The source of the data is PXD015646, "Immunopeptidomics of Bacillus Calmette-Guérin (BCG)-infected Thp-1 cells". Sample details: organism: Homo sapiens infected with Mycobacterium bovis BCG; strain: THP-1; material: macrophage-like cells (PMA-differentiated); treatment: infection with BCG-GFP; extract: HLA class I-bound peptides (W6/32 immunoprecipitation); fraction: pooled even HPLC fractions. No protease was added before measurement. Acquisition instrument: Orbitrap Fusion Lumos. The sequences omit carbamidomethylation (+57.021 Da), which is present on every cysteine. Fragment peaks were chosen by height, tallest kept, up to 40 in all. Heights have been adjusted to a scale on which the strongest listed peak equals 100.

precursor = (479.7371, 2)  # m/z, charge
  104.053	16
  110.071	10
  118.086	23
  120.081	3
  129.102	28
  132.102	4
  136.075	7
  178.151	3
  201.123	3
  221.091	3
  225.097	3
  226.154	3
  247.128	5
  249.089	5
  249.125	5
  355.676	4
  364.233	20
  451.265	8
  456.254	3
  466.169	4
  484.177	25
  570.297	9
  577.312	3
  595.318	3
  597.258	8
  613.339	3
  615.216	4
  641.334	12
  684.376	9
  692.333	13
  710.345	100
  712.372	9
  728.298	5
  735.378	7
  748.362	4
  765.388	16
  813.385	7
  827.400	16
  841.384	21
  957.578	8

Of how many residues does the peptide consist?
Number of residues: 9.

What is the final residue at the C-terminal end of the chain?
Valine, written V.

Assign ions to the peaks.
118.086 -> y1+, 249.125 -> y2+, 364.233 -> b3+, 451.265 -> b4+, 595.318 -> b6+, 710.345 -> b7+, 355.676 -> b7++, 841.384 -> b8+, 577.312 -> b6-H2O+, 692.333 -> b7-H2O+, 813.385 -> a8+, 225.097 -> internal-HS, 104.053 -> M immonium, 110.071 -> H immonium

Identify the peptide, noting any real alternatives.
ILHSGSDMV
P(correct): 99%

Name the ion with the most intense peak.
The signal at m/z 710.345 is annotated b7+: the first 7 residues (ILHSGSD), charge 1+.

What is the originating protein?
Complement C3 (C3, P01024, Homo sapiens), residues 331 to 339.

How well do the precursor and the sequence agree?
m/z calculated: 479.7368. Resulting error: +0.7 ppm.

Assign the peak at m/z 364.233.
For m/z 364.233, the assignment is b3+: the first 3 residues (ILH), charge 1+.